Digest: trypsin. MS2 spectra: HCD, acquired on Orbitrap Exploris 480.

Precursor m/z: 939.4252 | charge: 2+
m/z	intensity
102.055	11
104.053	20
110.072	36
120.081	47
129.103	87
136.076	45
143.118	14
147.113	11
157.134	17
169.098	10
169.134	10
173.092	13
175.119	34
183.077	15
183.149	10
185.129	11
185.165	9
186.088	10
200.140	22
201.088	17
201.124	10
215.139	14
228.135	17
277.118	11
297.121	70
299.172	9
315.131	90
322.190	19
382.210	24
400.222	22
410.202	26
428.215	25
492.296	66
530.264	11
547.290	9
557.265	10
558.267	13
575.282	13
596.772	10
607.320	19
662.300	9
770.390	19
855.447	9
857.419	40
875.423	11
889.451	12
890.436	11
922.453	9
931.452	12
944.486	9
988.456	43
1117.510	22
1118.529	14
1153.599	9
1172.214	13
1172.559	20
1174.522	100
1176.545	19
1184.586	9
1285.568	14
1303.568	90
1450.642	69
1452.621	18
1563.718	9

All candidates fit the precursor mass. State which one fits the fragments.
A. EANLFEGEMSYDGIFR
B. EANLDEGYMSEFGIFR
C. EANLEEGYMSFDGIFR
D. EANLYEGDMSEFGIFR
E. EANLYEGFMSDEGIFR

Pick A, EANLFEGEMSYDGIFR.

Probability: 99%
Ions assigned: a1 (102.055), M immonium (104.053), F immonium (120.081), Y immonium (136.076), a2 (173.092), y1 (175.119), b2-H2O (183.077), internal AN (186.088), internal NL-CO (200.140), b2 (201.088), internal NL (228.135), internal FE (277.118), b3-H2O (297.121), internal ANL (299.172), b3 (315.131), y2 (322.190), a4 (400.222), b4-H2O (410.202), b4 (428.215), y4 (492.296), a5 (547.290), b5-H2O (557.265), b5 (575.282), y5 (607.320), y6 (770.390), y7 (857.419), y8 (988.456), y9 (1117.510), y10 (1174.522), y11-H2O (1285.568), y11 (1303.568), y12 (1450.642), y13 (1563.718)